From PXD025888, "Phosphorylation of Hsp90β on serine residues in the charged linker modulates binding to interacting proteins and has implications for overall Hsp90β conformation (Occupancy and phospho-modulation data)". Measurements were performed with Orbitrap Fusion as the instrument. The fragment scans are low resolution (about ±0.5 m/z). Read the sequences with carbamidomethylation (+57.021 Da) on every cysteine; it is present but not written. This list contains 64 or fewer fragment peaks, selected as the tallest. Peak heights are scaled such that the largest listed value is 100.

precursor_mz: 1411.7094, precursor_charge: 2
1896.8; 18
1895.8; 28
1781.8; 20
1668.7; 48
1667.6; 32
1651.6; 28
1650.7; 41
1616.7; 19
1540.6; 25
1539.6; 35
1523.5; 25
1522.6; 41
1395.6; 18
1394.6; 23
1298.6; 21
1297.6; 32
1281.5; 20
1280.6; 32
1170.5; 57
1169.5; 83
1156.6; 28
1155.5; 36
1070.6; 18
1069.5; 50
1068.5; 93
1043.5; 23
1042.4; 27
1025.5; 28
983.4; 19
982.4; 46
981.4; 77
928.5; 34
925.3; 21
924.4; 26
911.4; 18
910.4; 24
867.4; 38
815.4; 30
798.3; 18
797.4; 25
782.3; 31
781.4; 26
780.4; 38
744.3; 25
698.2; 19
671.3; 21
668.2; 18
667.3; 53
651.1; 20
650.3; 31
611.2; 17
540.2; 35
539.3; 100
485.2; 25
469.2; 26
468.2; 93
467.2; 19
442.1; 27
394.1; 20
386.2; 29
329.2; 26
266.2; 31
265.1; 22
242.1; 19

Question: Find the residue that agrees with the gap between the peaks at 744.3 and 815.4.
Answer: The residue matching the gap of 71.1 is alanine (A), residue mass 71.0.

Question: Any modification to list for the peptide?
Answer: Yes. Mods: a heavy SILAC label on K28.

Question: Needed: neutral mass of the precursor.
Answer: It is 2821.404 Da, since (m/z − 1.00728) × 2 gives that value.

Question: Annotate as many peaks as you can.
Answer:
| m/z | ion |
|---|---|
| 468.2 | y4 |
| 539.3 | y5 +A |
| 667.3 | y6 +Q |
| 780.4 | y7 +L |
| 867.4 | y8 +S |
| 924.4 | y9 +G |
| 981.4 | y10 +G |
| 1068.5 | y11 +S |
| 1169.5 | y12 +T |
| 1297.6 | y13 +Q |
| 1539.6 | y15 +QN |
| 1667.6 | y16 +Q |
| 485.2 | b5 |
| 744.3 | b8 +GSD |
| 815.4 | b9 +A |
| 928.5 | b10 +L |
| 1042.4 | b11 +N |
| 1155.5 | b12 +I |
| 265.1 | y2-H2O |
| 394.1 | y3-NH3 |
| 650.3 | y6-NH3 |
| 1280.6 | y13-NH3 |
| 467.2 | b5-H2O |
| 611.2 | b7-H2O |
| 797.4 | b9-H2O |
| 910.4 | b10-H2O |
| 1025.5 | b11-NH3 |
| 329.2 | a4 |
| 1394.6 | b14-NH3 or y14-NH3 |
| 469.2 | y4 M+1 |
| 540.2 | y5 M+1 |
| 668.2 | y6 M+1 |
| 982.4 | y10 M+1 |
| 1069.5 | y11 M+1 |
| 1156.6 | b12 M+1 |
| 1170.5 | y12 M+1 |
| 1281.5 | y13-NH3 M+1 |
| 1298.6 | y13 M+1 |
| 1540.6 | y15 M+1 |

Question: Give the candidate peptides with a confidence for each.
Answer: VSGLQGSDALNIQQNQTSGGSLQAGQQK[Label:13C(6)15N(2)]
Confidence: high
Next best: none close

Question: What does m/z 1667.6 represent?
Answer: Peak m/z 1667.6 -> y16: the last 16 residues (QQNQTSGGSLQAGQQK), charge 1+.

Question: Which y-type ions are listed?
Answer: y4, y5, y6, y7, y8, y9, y10, y11, y12, y13, y15 and y16.

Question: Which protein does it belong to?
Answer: Transcription factor Sp1 (SP1, P08047), residues 359 to 386.

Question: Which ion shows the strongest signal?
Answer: m/z 539.3 is identified as y5, representing the last 5 residues (AGQQK), charge 1+.